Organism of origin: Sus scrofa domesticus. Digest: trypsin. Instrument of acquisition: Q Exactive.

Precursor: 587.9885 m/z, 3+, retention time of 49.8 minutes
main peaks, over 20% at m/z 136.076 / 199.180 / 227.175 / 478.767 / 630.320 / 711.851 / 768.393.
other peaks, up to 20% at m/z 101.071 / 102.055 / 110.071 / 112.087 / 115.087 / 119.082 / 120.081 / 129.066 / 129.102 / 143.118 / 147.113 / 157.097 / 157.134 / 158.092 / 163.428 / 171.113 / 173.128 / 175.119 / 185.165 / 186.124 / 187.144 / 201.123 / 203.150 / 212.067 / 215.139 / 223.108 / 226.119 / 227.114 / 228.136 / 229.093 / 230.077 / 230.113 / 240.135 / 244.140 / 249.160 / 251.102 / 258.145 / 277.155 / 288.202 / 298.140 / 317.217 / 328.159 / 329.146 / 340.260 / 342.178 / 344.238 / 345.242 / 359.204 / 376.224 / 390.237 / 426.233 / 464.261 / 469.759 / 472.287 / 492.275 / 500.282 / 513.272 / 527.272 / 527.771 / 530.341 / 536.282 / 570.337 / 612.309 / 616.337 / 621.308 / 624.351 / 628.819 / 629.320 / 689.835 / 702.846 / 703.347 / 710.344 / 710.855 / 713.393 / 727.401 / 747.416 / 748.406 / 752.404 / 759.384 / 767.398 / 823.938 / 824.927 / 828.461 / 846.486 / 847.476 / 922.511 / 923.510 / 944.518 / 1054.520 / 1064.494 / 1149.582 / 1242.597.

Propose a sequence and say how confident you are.
LLIYSTN(+0.98)SRPTGVPSR (0.99)

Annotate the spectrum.
112.087 imm(R-NH3) | 129.102 internal GV-CO | 136.076 imm(Y) | 157.097 internal GV | 158.092 y1-NH3 | 175.119 y1 | 199.180 a2 | 223.108 internal YS-CO | 227.175 b2 | 240.135 internal TGV-H2O | 244.140 y2-H2O | 249.160 internal IY-CO | 251.102 internal YS | 258.145 internal TGV | 277.155 internal IY | 340.260 b3 | 342.178 y3-NH3 | 359.204 y3 | 390.237 internal LIY | 469.759 y9-H2O++ | 478.767 y9++ | 527.272 y10-H2O++ | 527.771 y10-NH3++ | 536.282 y10++ | 616.337 y6 | 630.320 y12++ | 702.846 y13-H2O++ | 703.347 y13-H2O++ M+1 | 711.851 y13++ | 713.393 y7 | 759.384 y14-H2O++ | 768.393 y14++ | 824.927 y15++ | 1054.520 y10-NH3 | 1242.597 y12-NH3

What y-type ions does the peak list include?
y1, y3, y6, y7, y9, y10, y12, y13, y14 and y15.

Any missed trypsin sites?
No.